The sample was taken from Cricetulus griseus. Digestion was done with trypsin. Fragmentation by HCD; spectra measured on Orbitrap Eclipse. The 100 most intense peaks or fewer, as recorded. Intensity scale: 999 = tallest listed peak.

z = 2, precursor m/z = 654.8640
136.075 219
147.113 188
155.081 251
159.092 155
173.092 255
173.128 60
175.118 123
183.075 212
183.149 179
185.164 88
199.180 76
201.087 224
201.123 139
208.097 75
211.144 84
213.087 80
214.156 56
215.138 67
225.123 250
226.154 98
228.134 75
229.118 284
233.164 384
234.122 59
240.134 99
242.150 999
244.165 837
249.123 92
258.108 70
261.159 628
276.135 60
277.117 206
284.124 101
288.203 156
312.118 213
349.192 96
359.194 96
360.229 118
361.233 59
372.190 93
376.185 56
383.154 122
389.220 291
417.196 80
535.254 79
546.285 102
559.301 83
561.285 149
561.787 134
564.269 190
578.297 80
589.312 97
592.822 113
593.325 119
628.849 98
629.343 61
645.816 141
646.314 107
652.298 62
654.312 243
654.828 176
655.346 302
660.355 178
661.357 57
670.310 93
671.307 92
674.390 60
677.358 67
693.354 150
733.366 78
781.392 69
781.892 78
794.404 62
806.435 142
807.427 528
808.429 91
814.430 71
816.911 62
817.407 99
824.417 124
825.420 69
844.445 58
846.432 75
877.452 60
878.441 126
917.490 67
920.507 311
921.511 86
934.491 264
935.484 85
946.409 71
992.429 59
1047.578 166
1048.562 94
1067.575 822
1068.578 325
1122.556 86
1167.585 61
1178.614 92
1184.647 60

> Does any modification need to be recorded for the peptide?
No modifications to list.

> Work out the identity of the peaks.
m/z 147.11: y1
m/z 214.16: a2
m/z 225.12: b2-NH3
m/z 226.15: y2-H2O
m/z 242.15: b2
m/z 244.17: y2
m/z 359.19: y3
m/z 372.19: b3-NH3
m/z 389.22: b3
m/z 417.20: TSID internal
m/z 589.31: y10-H2O^2
m/z 660.36: y6
m/z 661.36: y6 M+1
m/z 807.43: y7
m/z 808.43: y7 M+1
m/z 920.51: y8
m/z 921.51: y8 M+1
m/z 1067.58: y9
m/z 1068.58: y9 M+1
m/z 1178.61: y10-NH3

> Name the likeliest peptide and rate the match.
LQFIFTSIDPK (confidence 0.99)

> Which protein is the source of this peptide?
Kinetochore protein SPC25 (Spc25, G3GU82), residues 156 to 166.

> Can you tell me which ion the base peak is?
The peak at m/z 242.150 comes from b2, that is, the first 2 residues (LQ), charge 1+.